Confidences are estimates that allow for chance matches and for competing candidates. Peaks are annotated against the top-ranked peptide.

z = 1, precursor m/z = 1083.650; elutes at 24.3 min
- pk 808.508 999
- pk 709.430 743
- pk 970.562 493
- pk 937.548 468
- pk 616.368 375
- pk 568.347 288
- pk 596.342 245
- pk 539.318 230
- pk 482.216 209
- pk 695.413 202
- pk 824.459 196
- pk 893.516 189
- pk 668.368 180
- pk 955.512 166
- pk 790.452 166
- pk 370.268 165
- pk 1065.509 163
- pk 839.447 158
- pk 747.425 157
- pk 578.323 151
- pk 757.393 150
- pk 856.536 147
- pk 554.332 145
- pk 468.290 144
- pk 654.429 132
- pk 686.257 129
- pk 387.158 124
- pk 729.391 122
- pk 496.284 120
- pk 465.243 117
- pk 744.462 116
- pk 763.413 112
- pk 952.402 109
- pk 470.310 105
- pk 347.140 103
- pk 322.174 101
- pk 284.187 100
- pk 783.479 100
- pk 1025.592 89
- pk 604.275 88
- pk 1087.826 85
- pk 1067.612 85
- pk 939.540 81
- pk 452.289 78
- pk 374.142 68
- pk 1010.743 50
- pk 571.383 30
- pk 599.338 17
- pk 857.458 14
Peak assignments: 468.29: b4, 470.31: y4-H2O, 568.35: a5, 578.32: b5-H2O, 596.34: b5, 599.34: y5-NH3, 616.37: y5, 695.41: internal-PEKQLV, 709.43: b6, 744.46: y6, 808.51: b7, 937.55: b8, 970.56: y8
Candidates:
1. IPEKQLVEK: 0.99
Modified residues: none
Elemental formula: C49H86N12O15
Calculated monoisotopic mass: 1082.6336 Da
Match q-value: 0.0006
From protein: Zinc finger protein 292 (ZNF292, O60281)
Taxon: Homo sapiens
Measured neutral mass: 1082.643 Da
Stretches of unproven order: P2-E3

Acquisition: Sample origin: Homo sapiens. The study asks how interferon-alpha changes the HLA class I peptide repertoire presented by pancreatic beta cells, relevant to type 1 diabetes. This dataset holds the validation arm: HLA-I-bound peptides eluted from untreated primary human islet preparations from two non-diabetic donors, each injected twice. The sample: material: pancreatic islets; clinical group: non-diabetic donor; treatment: none (untreated); extract: HLA class I-bound peptides (W6/32 immunoprecipitation). A protease was not used on the sample before the peptides were measured. MS/MS acquired on timsTOF SCP.